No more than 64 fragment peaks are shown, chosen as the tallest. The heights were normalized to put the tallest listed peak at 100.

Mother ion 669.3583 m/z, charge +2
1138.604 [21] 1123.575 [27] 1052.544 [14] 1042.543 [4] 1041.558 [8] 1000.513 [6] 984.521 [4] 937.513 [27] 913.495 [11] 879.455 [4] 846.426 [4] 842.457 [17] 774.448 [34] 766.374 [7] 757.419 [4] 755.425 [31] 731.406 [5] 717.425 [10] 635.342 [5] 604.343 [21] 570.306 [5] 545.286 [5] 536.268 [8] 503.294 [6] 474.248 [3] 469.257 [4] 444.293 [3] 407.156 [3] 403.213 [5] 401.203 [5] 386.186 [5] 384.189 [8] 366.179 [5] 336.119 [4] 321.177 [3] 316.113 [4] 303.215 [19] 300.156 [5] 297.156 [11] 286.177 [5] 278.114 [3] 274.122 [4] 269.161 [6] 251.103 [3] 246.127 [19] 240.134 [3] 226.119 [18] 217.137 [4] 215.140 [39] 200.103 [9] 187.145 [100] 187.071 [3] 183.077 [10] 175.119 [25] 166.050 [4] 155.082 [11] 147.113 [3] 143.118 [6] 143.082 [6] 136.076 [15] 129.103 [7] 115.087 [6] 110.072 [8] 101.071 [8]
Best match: TLADYGITAEKR
Match confidence: 99%
Modifications: none | Formula: C58H96N16O20 | Share of listed intensity explained: 53% | Species: Neurospora crassa | Order not fixed by the main ion series: T1-L2, A9-E10
Ions assigned:
1138.604 [21](n/a) 1123.575 [27](y10) 1052.544 [14](y9) 1042.543 [4](n/a) 1041.558 [8](n/a) 1000.513 [6](n/a) 984.521 [4](n/a) 937.513 [27](y8) 913.495 [11](n/a) 879.455 [4](n/a) 846.426 [4](n/a) 842.457 [17](n/a) 774.448 [34](y7) 766.374 [7](n/a) 757.419 [4](y7-17) 755.425 [31](n/a) 731.406 [5](n/a) 717.425 [10](y6) 635.342 [5](n/a) 604.343 [21](y5) 570.306 [5](n/a) 545.286 [5](n/a) 536.268 [8](n/a) 503.294 [6](y4) 474.248 [3](n/a) 469.257 [4](y8(2+)) 444.293 [3](n/a) 407.156 [3](int(ADYG)) 403.213 [5](n/a) 401.203 [5](b4) 386.186 [5](n/a) 384.189 [8](n/a) 366.179 [5](n/a) 336.119 [4](int(DYG)) 321.177 [3](n/a) 316.113 [4](n/a) 303.215 [19](y2) 300.156 [5](int(LAD)) 297.156 [11](n/a) 286.177 [5](b3) 278.114 [3](n/a) 274.122 [4](n/a) 269.161 [6](n/a) 251.103 [3](n/a) 246.127 [19](n/a) 240.134 [3](n/a) 226.119 [18](n/a) 217.137 [4](n/a) 215.140 [39](b2) 200.103 [9](n/a) 187.145 [100](a2) 187.071 [3](int(AD)) 183.077 [10](n/a) 175.119 [25](y1) 166.050 [4](n/a) 155.082 [11](n/a) 147.113 [3](n/a) 143.118 [6](n/a) 143.082 [6](n/a) 136.076 [15](imm(Y)) 129.103 [7](n/a) 115.087 [6](n/a) 110.072 [8](n/a) 101.071 [8](n/a)

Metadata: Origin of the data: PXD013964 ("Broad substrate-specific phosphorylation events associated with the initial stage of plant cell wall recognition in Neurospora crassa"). Sample from Neurospora crassa. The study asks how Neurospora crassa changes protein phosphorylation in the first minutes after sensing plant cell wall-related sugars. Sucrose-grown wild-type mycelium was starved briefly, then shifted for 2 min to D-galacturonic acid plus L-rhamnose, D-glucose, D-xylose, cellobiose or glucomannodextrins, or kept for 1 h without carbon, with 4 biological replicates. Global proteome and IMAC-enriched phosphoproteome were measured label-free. Sample details: strain: FGSC 2489; genotype: wild type; medium: Vogel's salts, pre-grown on 2% sucrose; treatment: cellobiose; dose: 0.5%; time: 2 minute. Proteolysis: trypsin. Note that the instrument was Q Exactive.